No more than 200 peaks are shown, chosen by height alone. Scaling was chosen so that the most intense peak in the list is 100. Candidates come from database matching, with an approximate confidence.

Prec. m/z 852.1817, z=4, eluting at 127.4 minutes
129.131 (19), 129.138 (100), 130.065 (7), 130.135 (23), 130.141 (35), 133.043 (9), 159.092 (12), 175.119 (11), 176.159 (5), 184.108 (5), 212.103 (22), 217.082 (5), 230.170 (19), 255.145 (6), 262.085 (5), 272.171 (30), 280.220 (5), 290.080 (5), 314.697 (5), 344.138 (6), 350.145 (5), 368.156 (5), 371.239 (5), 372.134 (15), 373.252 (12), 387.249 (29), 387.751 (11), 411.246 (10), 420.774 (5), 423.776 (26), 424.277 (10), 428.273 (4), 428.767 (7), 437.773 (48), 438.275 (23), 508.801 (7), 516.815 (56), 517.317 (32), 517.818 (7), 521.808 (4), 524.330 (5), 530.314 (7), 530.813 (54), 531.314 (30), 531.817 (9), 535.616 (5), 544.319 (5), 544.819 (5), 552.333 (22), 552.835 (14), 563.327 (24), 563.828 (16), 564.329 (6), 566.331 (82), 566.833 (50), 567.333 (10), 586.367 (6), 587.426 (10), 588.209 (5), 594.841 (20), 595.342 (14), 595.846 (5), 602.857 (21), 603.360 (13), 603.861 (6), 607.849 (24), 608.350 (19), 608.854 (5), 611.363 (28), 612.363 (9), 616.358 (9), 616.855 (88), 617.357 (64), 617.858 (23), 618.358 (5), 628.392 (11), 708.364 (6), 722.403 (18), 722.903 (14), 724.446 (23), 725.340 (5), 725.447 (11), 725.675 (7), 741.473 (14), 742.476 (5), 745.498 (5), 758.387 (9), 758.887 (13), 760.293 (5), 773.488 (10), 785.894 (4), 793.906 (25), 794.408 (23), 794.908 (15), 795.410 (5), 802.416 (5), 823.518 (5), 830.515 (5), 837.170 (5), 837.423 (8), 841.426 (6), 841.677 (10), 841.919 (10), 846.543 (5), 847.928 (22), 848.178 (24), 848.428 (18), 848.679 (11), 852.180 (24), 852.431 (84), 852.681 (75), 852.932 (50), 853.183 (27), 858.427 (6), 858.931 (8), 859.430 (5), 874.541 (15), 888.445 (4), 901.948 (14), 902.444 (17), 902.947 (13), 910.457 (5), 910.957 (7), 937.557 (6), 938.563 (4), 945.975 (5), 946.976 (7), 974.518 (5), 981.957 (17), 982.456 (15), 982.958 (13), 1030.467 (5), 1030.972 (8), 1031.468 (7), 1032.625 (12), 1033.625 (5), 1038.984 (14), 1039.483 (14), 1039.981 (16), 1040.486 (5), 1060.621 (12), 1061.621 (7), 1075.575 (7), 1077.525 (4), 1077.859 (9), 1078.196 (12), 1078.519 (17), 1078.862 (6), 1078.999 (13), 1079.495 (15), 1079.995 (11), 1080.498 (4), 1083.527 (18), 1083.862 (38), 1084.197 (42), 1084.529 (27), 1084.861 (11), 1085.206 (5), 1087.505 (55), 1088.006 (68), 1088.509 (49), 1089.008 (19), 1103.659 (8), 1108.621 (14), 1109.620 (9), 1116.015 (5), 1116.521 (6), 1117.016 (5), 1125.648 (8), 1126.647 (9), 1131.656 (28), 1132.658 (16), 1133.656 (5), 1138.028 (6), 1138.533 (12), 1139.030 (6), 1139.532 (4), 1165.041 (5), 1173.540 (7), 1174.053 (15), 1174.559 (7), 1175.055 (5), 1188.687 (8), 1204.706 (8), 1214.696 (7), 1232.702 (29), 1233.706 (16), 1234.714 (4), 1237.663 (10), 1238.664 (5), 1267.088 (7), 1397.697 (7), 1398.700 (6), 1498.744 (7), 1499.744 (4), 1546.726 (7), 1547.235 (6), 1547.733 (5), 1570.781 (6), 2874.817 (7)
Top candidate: [+229.1629]-K[+229.1629]GETWATPNC[+57.0215]SEATC[+57.0215]EGNNVISLRPR
Probability correct: 99%
PTMs: a TMT 6/10/11-plex tag on the N-terminus, a TMT 6/10/11-plex tag on K1, carbamidomethylation on C10 and carbamidomethylation on C15
Precursor error: +0.2 ppm
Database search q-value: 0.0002
Protein match: Mucin-5AC (MUC5AC, P98088)
Protein's organism: Homo sapiens
Observed mass: 3404.698 Da
Residues whose order the peaks leave open: G2-E3, T14-E16, G17-N19, S22-L23
Fragment ions:
reporter ion	129.131
reporter ion	129.138
reporter ion	130.135
reporter ion	130.141
Imm-C(cam)	133.043
Imm-W	159.092
y1	175.119
int. PN-CO	184.108
int. PN	212.103
int. SE	217.082
tag ion	230.170
y2-NH3	255.145
int. TC[+57.0215]	262.085
y2	272.171
int. C[+57.0215]E	290.080
y5²⁺	314.697
y6²⁺	371.239
int. PNC[+57.0215]	372.134
b3²⁺	387.249
b3²⁺ isotope	387.751
y3-NH3	411.246
y7²⁺	420.774
y3	428.273
b4-H2O²⁺	428.767
b4²⁺	437.773
b4²⁺ isotope	438.275
b5-H2O²⁺	521.808
y4-NH3	524.330
b5²⁺	530.813
b5²⁺ isotope	531.314
b5²⁺ 2nd isotope	531.817
y10²⁺	563.327
y10²⁺ isotope	563.828
y10²⁺ 2nd isotope	564.329
b6²⁺	566.331
b6²⁺ isotope	566.833
b6²⁺ 2nd isotope	567.333
b1	587.426
int. PNC[+57.0215]SE	588.209
b7-H2O²⁺	607.849
b7-H2O²⁺ isotope	608.350
b7-H2O²⁺ 2nd isotope	608.854
y5-NH3	611.363
y5-NH3 isotope	612.363
b7²⁺	616.855
b7²⁺ isotope	617.357
b7²⁺ 2nd isotope	617.858
b7²⁺ 3rd isotope	618.358
y5	628.392
b9²⁺	722.403
b9²⁺ isotope	722.903
y6-NH3	724.446
y19³⁺	725.340
y6-NH3 isotope	725.447
y19³⁺ isotope	725.675
y6	741.473
y6 isotope	742.476
a3	745.498
y13²⁺	758.387
y13²⁺ isotope	758.887
b3	773.488
y14²⁺	793.906
y14²⁺ isotope	794.408
y14²⁺ 2nd isotope	794.908
y14²⁺ 3rd isotope	795.410
b10²⁺	802.416
y7-NH3	823.518
b11-NH3²⁺	837.423
a4	846.543
precursor-NH3⁴⁺	847.928
precursor-NH3⁴⁺ isotope	848.178
precursor-NH3⁴⁺ 2nd isotope	848.428
precursor-NH3⁴⁺ 3rd isotope	848.679
precursor⁴⁺	852.180
precursor⁴⁺ isotope	852.431
precursor⁴⁺ 2nd isotope	852.681
precursor⁴⁺ 3rd isotope	852.932
y15²⁺	858.427
y15²⁺ isotope	858.931
y15²⁺ 2nd isotope	859.430
b4	874.541
y16²⁺	901.948
y16²⁺ isotope	902.444
y16²⁺ 2nd isotope	902.947
b12²⁺	910.457
b12²⁺ isotope	910.957
y8-NH3	937.557
y8-NH3 isotope	938.563
b13²⁺	945.975
y17²⁺	981.957
y17²⁺ isotope	982.456
y17²⁺ 2nd isotope	982.958
y18-NH3²⁺	1030.467
y18-NH3²⁺ isotope	1030.972
y18-NH3²⁺ 2nd isotope	1031.468
a5	1032.625
a5 isotope	1033.625
y18²⁺	1038.984
y18²⁺ isotope	1039.483
y18²⁺ 2nd isotope	1039.981
y18²⁺ 3rd isotope	1040.486
b5	1060.621
b5 isotope	1061.621
y19-NH3²⁺	1078.999
y19-NH3²⁺ isotope	1079.495
y19-NH3²⁺ 2nd isotope	1079.995
y19-NH3²⁺ 3rd isotope	1080.498
y19²⁺	1087.505
y19²⁺ isotope	1088.006
y19²⁺ 2nd isotope	1088.509
y19²⁺ 3rd isotope	1089.008
a6	1103.659
y10-NH3	1108.621
y10-NH3 isotope	1109.620
y10	1125.648
y10 isotope	1126.647
b6	1131.656
b6 isotope	1132.658
b6 2nd isotope	1133.656
y20²⁺	1138.028
y20²⁺ isotope	1138.533
y20²⁺ 2nd isotope	1139.030
y20²⁺ 3rd isotope	1139.532
y21-NH3²⁺	1165.041
y21²⁺	1173.540
a7	1204.706
b7-H2O	1214.696
b7	1232.702
b7 isotope	1233.706
b7 2nd isotope	1234.714
y11-NH3	1237.663
y11-NH3 isotope	1238.664
y12-NH3	1397.697
y12-NH3 isotope	1398.700
y13-NH3	1498.744
y13-NH3 isotope	1499.744

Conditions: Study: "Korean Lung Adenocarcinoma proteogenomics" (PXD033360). The sample was obtained from Homo sapiens. Conditions of this sample: material: lung tissue; clinical group: never-smoker lung adenocarcinoma without EGFR or ALK alteration; extract: tryptic peptides, high-pH reversed-phase fraction, global proteome; fraction: 1. The sample was digested using trypsin. Setup: Q Exactive, HCD.